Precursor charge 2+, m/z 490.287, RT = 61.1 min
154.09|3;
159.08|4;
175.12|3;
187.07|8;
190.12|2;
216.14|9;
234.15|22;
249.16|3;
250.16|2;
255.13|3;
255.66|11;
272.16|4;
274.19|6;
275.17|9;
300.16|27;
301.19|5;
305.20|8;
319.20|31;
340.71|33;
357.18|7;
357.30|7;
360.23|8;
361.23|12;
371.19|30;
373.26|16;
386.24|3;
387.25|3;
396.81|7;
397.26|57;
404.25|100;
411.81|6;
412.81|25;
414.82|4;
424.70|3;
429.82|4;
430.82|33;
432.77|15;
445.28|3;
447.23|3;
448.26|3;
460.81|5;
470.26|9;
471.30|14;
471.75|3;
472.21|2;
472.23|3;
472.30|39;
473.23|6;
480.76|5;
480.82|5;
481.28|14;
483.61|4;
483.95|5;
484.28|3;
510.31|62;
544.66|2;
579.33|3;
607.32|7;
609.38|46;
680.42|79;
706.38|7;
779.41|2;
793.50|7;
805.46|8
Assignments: 175.12 [y1], 274.19 [y2], 373.26 [y3], 510.31 [y4], 255.66 [y4²⁺], 609.38 [y5], 305.20 [y5²⁺], 680.42 [y6], 340.71 [y6²⁺], 793.50 [y7], 397.26 [y7²⁺], 432.77 [y8²⁺], 187.07 [b2], 300.16 [b3], 371.19 [b4], 470.26 [b5], 607.32 [b6], 706.38 [b7], 805.46 [b8], 159.08 [a2], 272.16 [a3], 579.33 [a6], 481.28 [precursor-H2O²⁺]
Sequence: DAIAVHVVR
Estimated probability: 0.99
Chemical formula: C43H74N14O12
Calculated monoisotopic mass: 978.5611 Da
Explained intensity: 52%
Bond coverage: 8 of 8
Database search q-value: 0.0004

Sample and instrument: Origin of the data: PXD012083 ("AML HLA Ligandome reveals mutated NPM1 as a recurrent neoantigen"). The material is from Homo sapiens. Sample conditions: material: peripheral blood mononuclear cells; clinical group: acute myeloid leukemia; extract: HLA-bound peptides (immunoprecipitation). Enzyme: none (no digestion step). Peptide fragmentation: CID.